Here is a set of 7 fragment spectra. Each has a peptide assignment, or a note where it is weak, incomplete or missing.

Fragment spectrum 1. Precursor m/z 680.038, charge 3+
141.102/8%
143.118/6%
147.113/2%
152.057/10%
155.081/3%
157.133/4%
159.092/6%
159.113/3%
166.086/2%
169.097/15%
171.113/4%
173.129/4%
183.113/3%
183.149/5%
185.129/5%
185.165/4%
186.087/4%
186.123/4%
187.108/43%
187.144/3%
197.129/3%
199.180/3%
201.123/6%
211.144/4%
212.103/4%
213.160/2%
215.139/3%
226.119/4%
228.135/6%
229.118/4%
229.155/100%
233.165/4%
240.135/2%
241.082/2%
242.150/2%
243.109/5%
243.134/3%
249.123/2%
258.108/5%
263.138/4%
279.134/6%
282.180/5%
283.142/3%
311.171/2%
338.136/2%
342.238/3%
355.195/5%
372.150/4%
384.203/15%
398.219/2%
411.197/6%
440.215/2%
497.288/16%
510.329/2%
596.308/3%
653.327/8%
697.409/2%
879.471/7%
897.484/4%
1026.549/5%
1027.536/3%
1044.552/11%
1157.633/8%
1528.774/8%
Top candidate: VFHLPTTTFIGGQEPALPL
P(correct): 0.90
Next best: none close
PTMs: none
Molecular formula: C97H148N22O26
Explained peaks: 141.10 internal PA-CO; 143.12 internal IG-CO; 157.13 internal AL-CO; 169.10 internal PA; 171.11 internal IG; 185.13 internal AL; 186.09 internal GQ; 211.14 y2-H2O; 228.14 internal IGG; 229.16 y2; 243.11 internal GGQ; 249.12 internal TF; 258.11 internal QE; 282.18 internal PAL; 342.24 y3; 372.15 internal GGQE; 384.20 b3; 398.22 internal FHL; 497.29 b4; 510.33 y5; 879.47 b8-H2O; 897.48 b8; 1026.55 b9-H2O; 1044.55 b9; 1157.63 b10; 1528.77 b14

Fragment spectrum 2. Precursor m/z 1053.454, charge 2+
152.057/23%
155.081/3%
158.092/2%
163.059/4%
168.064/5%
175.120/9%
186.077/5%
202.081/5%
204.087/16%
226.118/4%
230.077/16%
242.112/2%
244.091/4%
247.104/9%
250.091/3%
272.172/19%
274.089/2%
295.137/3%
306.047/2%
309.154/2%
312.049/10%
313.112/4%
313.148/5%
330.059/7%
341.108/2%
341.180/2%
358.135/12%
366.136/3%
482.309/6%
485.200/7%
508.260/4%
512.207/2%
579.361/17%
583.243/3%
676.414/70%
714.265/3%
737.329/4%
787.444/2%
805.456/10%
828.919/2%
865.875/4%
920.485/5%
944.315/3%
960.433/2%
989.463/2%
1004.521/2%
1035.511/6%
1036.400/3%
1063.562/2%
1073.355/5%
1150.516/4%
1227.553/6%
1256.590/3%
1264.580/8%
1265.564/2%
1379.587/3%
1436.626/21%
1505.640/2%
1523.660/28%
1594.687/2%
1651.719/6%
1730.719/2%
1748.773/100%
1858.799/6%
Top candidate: [Carbamidomethyl]-GDQPGASGDNDDDEPPPLPR
P(correct): 0.70
Next best: none close
Explained peaks: 155.08 internal PG; 158.09 y1-NH3; 175.12 y1; 202.08 a2; 226.12 internal QP; 230.08 b2; 244.09 internal DQ; 272.17 y2; 313.15 internal PGAS; 341.11 b3-NH3; 358.14 b3; 482.31 y4; 485.20 internal PGASGD; 512.21 b5; 579.36 y5; 583.24 b6; 676.41 y6; 787.44 y7-H2O; 805.46 y7; 920.49 y8; 1035.51 y9; 1264.58 y11; 1436.63 y13; 1505.64 y14-H2O; 1523.66 y14; 1594.69 y15; 1651.72 y16; 1748.77 y17

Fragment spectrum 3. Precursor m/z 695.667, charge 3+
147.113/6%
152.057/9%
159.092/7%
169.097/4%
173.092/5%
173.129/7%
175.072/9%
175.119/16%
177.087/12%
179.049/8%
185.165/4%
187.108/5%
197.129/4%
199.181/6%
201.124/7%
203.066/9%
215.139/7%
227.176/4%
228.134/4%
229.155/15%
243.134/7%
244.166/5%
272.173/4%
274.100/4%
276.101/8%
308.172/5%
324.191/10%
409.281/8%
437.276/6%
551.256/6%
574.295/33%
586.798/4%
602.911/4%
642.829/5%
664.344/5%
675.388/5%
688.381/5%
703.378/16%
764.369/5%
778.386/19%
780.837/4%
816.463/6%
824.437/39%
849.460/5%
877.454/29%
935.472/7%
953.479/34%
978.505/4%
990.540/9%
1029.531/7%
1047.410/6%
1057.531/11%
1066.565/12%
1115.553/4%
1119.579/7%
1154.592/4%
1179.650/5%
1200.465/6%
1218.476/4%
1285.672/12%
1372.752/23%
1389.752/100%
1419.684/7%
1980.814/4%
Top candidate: LGEHNINVLEGNEQFVDSA
P(correct): 0.90
Next best: none close
PTMs: none
Molecular formula: C89H137N25O33
Explained peaks: 177.09 y2; 274.10 y3-H2O; 551.26 b5; 664.34 b6; 778.39 b7; 849.46 a8; 877.45 b8; 990.54 b9; 1119.58 b10; 1419.68 b13

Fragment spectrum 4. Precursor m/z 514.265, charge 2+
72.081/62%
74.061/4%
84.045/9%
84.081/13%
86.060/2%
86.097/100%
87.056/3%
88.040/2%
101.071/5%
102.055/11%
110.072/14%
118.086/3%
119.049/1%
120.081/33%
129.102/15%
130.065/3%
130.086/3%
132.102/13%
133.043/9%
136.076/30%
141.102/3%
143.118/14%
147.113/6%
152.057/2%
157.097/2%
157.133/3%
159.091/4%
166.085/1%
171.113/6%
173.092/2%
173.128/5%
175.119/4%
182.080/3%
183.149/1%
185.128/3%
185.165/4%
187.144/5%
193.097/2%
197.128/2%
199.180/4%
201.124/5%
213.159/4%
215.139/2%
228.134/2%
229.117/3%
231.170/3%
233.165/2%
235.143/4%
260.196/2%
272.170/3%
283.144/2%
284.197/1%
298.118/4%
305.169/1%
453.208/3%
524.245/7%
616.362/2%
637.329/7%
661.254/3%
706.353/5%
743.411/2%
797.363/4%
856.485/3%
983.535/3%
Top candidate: SIHDALC[Carbamidomethyl]VI
P(correct): 0.75
Next best: none close
Explained peaks: 72.08 imm. V; 86.10 imm. L/I; 88.04 imm. D; 110.07 imm. H; 132.10 y1; 133.04 imm. C(cam); 157.13 internal AL-CO; 173.13 a2; 185.13 internal AL; 201.12 b2; 213.16 y2-H2O; 231.17 y2; 453.21 b4; 524.25 b5; 637.33 b6; 797.36 b7

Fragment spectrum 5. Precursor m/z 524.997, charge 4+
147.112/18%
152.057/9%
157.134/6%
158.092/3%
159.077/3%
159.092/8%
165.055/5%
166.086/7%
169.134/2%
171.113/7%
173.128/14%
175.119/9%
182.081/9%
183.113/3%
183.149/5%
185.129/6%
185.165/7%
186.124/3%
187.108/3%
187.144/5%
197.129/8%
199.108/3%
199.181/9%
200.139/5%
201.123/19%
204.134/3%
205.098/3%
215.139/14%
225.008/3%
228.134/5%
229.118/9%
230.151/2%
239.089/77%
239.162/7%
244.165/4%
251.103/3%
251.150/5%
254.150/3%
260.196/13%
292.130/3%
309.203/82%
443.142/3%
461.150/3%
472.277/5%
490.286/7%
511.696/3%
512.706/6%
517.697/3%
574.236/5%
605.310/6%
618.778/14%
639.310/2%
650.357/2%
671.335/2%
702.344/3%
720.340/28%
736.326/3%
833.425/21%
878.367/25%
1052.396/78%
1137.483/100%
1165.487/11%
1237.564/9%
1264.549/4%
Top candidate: VENQENVSNLVIDDTELK with a calcium ion in place of two protons (+37.947 Da) (unlocalised)
P(correct): 0.90
Next best: none close
Explained peaks: 147.11 y1; 201.12 a2; 229.12 b2; 260.20 y2; 461.15 internal DDTE; 472.28 y4-H2O; 490.29 y4; 605.31 y5; 720.34 y6; 833.43 y7; 1052.40 b9; 1137.48 a10; 1165.49 b10; 1264.55 b11

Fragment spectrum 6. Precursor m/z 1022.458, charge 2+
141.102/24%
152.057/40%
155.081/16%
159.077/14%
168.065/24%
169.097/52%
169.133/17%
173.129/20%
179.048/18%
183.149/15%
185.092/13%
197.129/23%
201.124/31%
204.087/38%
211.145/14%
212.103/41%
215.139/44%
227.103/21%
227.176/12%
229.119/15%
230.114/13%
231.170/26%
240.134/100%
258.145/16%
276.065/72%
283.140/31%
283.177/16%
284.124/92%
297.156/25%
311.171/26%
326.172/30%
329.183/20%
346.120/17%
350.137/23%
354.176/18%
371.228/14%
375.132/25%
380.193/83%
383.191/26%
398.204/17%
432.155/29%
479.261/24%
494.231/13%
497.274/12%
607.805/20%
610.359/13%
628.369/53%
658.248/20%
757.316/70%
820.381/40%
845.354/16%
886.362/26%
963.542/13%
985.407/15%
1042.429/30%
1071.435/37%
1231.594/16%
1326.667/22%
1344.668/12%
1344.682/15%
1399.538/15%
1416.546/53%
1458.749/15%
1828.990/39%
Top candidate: DC[Carbamidomethyl]VGPEVENAC[Carbamidomethyl]ANPAAGTVI
P(correct): 0.90
Next best: none close
PTMs: carbamidomethylation on C2 and carbamidomethylation on C11
Molecular formula: C83H134N24O32S2
Explained peaks: 212.10 internal AGT-H2O; 230.11 internal AGT; 231.17 y2; 240.13 internal PAA; 258.15 internal GTV; 276.07 b2; 283.14 internal ANP; 284.12 internal GPE; 297.16 internal PAAG; 326.17 internal PEV; 329.18 internal AGTV; 346.12 internal NAC[Carbamidomethyl]; 354.18 internal ANPA; 371.23 y4-H2O; 375.13 b3; 383.19 internal VGPE; 398.20 internal PAAGT; 432.16 b4; 497.27 internal PAAGTV; 610.36 y7-H2O; 628.37 y7; 658.25 b6; 757.32 b7; 886.36 b8; 1071.44 b10; 1399.54 b13-NH3; 1416.55 b13

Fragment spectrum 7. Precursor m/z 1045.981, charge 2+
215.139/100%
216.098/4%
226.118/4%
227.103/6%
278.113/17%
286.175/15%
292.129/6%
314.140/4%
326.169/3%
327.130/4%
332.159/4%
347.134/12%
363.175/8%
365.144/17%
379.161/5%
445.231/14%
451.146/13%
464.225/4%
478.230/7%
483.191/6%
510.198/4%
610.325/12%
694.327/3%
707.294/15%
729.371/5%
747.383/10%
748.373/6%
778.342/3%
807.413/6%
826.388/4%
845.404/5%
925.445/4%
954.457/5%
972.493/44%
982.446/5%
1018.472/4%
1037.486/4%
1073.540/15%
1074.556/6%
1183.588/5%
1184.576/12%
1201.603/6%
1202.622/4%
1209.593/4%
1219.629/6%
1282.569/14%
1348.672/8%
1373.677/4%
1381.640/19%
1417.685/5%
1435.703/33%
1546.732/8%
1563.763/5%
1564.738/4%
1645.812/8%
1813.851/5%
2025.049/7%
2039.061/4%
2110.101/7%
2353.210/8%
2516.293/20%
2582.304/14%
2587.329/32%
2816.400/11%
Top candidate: YNSYQSFQTPQHPSFLF
P(correct): 0.99
Next best: none close
PTMs: none
Molecular formula: C99H131N23O28
Explained peaks: 278.11 b2; 332.16 internal PSF; 347.13 b3-H2O; 365.14 b3; 379.16 internal SYQ; 464.23 internal TPQH; 510.20 b4-H2O; 610.33 y5; 694.33 internal PQHPSF; 729.37 y6-H2O; 747.38 y6; 972.49 y8; 1073.54 y9; 1183.59 y10-H2O; 1184.58 y10-NH3; 1201.60 y10; 1348.67 y11; 1417.69 y12-H2O; 1435.70 y12; 1546.73 y13-NH3; 1563.76 y13; 1813.85 y15

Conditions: Sample organism: Mus musculus. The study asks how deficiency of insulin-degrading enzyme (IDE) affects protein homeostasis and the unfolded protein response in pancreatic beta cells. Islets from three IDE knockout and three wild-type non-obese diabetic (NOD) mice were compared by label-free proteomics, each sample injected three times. Islets (~100 per mouse) lysed in RIPA, ethanol-precipitated, reduced/alkylated (TCEP/CAA), trypsin digested; nanoLC on 50 cm C18 column, 180 min gradient, Q Exactive Plus, top-10 data-dependent HCD, triplicate injections. Digestion of the proteins employed trypsin. Note that fragments of known charge are reported as if singly charged.